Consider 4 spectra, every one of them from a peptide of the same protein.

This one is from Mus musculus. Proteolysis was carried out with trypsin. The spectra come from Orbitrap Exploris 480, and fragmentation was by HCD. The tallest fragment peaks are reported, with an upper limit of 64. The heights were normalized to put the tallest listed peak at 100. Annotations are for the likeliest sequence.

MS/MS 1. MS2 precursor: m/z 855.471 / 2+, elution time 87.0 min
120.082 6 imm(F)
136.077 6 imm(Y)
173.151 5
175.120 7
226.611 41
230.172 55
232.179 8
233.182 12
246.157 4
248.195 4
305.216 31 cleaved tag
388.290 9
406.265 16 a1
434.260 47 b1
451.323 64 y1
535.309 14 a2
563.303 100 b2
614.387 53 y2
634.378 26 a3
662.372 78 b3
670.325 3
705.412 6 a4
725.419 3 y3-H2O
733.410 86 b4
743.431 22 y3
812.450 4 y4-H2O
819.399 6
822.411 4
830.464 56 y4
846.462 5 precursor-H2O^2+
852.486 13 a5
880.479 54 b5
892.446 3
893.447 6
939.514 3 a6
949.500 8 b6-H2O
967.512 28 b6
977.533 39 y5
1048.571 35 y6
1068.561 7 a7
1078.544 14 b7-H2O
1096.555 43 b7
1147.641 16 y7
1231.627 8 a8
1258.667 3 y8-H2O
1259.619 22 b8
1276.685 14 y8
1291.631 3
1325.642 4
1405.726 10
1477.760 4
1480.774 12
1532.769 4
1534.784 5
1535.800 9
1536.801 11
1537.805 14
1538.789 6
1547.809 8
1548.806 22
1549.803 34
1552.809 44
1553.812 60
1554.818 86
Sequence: [+304.2071]-EEVAFSEYK[+304.2071]
Chance of being right: 99%
Other candidates: none found

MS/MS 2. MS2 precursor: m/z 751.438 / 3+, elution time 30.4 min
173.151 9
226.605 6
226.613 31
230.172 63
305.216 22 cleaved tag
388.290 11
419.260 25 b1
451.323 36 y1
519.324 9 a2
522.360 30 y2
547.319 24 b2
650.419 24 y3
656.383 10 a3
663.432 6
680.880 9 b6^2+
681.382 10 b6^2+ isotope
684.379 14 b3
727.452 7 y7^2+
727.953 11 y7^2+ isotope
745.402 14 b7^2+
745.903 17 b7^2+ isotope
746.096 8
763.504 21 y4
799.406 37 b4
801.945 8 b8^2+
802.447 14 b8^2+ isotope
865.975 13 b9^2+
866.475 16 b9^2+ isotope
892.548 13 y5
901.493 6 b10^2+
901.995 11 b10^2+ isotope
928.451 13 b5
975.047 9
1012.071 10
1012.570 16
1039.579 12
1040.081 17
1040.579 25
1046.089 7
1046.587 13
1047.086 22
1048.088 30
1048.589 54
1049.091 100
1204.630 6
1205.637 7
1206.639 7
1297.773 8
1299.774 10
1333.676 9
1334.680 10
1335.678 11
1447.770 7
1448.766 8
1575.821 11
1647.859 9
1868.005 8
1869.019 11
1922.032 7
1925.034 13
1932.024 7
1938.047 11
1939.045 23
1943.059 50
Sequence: [+304.2071]-NQHDEK[+304.2071]ELQAK[+304.2071]
Chance of being right: 99%
Other candidates: none found

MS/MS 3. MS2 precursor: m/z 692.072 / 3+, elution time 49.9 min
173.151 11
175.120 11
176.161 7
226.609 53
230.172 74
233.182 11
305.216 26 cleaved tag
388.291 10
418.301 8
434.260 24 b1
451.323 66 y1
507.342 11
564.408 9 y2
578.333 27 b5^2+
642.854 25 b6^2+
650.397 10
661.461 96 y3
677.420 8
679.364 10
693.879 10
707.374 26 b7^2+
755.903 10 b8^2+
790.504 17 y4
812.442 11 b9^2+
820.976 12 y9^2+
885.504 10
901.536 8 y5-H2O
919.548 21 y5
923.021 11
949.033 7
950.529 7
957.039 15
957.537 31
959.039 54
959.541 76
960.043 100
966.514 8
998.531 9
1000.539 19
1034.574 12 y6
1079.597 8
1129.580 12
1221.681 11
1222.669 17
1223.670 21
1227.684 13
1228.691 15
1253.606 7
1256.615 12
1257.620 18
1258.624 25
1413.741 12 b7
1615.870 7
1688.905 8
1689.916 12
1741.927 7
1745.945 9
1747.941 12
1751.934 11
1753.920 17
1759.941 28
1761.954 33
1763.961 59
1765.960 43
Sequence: [+304.2071]-ESSK[+304.2071]DEEPLK[+304.2071]
Chance of being right: 99%
Other candidates: none found

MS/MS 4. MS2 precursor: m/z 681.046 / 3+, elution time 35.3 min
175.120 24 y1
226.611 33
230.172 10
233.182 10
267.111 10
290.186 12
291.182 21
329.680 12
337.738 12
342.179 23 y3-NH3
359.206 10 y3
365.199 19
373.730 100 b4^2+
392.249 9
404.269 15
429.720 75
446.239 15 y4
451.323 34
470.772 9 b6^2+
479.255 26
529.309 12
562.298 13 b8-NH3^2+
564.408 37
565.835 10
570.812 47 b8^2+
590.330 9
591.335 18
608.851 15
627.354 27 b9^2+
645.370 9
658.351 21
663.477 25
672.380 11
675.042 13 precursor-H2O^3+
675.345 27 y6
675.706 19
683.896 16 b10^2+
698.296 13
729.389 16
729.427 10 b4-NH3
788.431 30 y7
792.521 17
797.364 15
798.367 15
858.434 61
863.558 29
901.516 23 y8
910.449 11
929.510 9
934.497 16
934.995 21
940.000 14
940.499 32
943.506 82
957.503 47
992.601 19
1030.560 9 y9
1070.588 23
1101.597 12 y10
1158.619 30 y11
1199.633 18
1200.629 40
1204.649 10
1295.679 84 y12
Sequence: [+304.2071]-ARVDHGAEIITQSPSR
Chance of being right: 99%
Other candidates: none found

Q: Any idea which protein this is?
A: Microtubule-associated protein 2 (Map2, P20357).